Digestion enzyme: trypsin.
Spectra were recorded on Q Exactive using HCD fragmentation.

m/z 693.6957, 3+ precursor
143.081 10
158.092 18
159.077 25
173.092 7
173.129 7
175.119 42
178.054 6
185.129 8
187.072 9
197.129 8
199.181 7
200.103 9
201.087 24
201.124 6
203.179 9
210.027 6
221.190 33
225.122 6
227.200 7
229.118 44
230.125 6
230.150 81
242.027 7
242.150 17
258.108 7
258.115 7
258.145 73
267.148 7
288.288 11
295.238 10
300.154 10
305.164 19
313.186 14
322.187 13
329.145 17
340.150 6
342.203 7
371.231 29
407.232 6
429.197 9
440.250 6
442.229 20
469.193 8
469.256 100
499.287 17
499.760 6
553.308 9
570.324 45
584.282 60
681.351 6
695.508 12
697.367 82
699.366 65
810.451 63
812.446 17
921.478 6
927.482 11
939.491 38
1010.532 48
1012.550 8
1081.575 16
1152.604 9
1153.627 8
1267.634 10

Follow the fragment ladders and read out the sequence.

Precursor (3+) at m/z 693.6957: neutral mass 2078.065 Da.

y series, C-terminal residue first, counted from water plus a proton (19.018):
y1 175.119: +156.101 = R
y2 322.187: +147.068 = F
y3 469.256: +147.069 = F
y4 584.282: +115.026 = D
y5 697.367: +113.085 = L/I
y6 810.451: +113.084 = L/I
y7 939.491: +129.040 = E
y8 1010.532: +71.041 = A
y9 1081.575: +71.043 = A
y10 1152.604: +71.029 = A
y11 1267.634: +115.030 = D
Delta mass, final y ion to intact peptide (MH+): 811.44 = an open gap

From a start of one proton (1.007), the b ions read from the N-terminal end:
b1 159.077: +158.070 = T with the terminal +57.02
b2 258.145: +99.068 = V
b3 371.231: +113.086 = L/I
b4 499.287: +128.056 = Q
b5 570.324: +71.037 = A
b6 699.366: +129.042 = E
b7 812.446: +113.080 = L/I
b8 927.482: +115.036 = D

So the match is [+57.0215]-TVIQAEIDAAAELIDFFR, and its mass works out to 2078.068 Da. Caveat: nothing in these steps tells L from I.

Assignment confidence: 0.85
What each peak is: 143.081 internal AA, 158.092 y1-NH3+, 159.077 b1+, 173.092 internal AE-CO, 175.119 y1+, 187.072 internal DA, 200.103 internal QA, 201.087 internal AE, 201.124 internal ID-CO, 229.118 internal ID, 230.150 a2+, 242.150 internal IQ, 258.108 internal DAA, 258.145 b2+, 300.154 internal IDA, 305.164 y2-NH3+, 313.186 internal IQA, 322.187 y2+, 329.145 internal QAE, 342.203 internal LID, 371.231 b3+, 429.197 internal AEID, 442.229 internal IQAE, 469.256 y3+, 499.287 b4+, 570.324 b5+, 584.282 y4+, 681.351 b6-H2O+, 697.367 y5+, 699.366 b6+, 810.451 y6+, 812.446 b7+, 921.478 y7-H2O+, 927.482 b8+, 939.491 y7+, 1010.532 y8+, 1081.575 y9+, 1152.604 y10+, 1267.634 y11+